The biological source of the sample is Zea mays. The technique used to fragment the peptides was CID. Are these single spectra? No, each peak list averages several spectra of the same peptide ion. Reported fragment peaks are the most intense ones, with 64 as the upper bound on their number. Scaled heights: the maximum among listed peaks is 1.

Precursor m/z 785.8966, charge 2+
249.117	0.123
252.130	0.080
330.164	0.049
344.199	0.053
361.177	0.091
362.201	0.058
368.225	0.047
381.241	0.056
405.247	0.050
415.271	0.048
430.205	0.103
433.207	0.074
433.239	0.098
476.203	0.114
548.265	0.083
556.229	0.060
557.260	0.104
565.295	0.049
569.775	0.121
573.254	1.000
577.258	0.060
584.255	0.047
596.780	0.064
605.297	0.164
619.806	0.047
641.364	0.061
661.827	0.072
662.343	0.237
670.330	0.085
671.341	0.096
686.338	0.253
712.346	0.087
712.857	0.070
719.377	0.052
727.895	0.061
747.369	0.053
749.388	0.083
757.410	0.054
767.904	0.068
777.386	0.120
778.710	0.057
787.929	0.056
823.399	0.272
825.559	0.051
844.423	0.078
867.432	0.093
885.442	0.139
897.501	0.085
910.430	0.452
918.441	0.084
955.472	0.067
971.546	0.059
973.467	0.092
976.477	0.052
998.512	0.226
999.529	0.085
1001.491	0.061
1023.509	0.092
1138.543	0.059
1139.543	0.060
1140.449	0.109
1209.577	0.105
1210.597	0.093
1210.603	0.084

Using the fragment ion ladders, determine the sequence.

The precursor, m/z 785.8966 with charge state 2+, has neutral mass 1569.779 Da.

y series (read from the C-terminus; start 19.018, water plus a proton):
y(n) 361.177: +342.159 = a gap (residues unknown)
y(n) 476.203: +115.026 = tentatively D
y(n) 573.254: +97.051 = P
y(n) 686.338: +113.084 = L/I
y(n) 823.399: +137.061 = H
y(n) 910.430: +87.031 = S
y(n) 1023.509: +113.079 = L/I
y(n) 1138.543: +115.034 = D
y(n) 1209.577: +71.034 = A
Beyond the last y ion, up to the whole peptide (MH+): 361.21 = a gap (residues unknown)

b-ion ladder, read starting at the N-terminus, from a single proton (1.007):
b2 249.117: +248.110 = tentatively F + T, order unknown
b3 362.201: +113.084 = L/I
b4 433.239: +71.038 = A
b5 548.265: +115.026 = D
b(n) 885.442: +337.177 = a gap (residues unknown)
b(n) 998.512: +113.070 = L/I
b(n) 1210.603: +212.091 = tentatively D + P, order unknown
Step from the final b ion to the whole peptide (MH+ - H2O): 342.17 = tentatively R + W, order unknown

What the steps support is <248.110>LADLSHLP<115.026><342.159>; they leave the rest open. Mass does not tell L from I, so L stands for either.

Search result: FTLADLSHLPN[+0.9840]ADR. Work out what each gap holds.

248.110 Da is FT, whose residues add up to 248.116.
115.026 Da is N[+0.9840], whose residues add up to 115.027.
342.159 Da is ADR, whose residues add up to 342.165.
Total: 1569.779 Da calculated, 1569.779 Da from the precursor.

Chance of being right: 99%
Explained peaks:
- b2, 249.117
- b3-H2O, 344.199
- y3, 361.177
- b3, 362.201
- a4, 405.247
- b4, 433.239
- y4, 476.203
- b5, 548.265
- y5-NH3, 556.229
- y10++, 569.775
- y5, 573.254
- b11-H2O++, 596.780
- y11++, 605.297
- y12++, 661.827
- y6, 686.338
- y13++, 712.346
- y13++ 13C, 712.857
- p-NH3++, 777.386
- y7, 823.399
- b8-H2O, 867.432
- b8, 885.442
- y8, 910.430
- b9, 998.512
- b9 13C, 999.529
- y9, 1023.509
- y10, 1138.543
- y10 13C, 1139.543
- y11, 1209.577
- y11 13C, 1210.597
- b11, 1210.603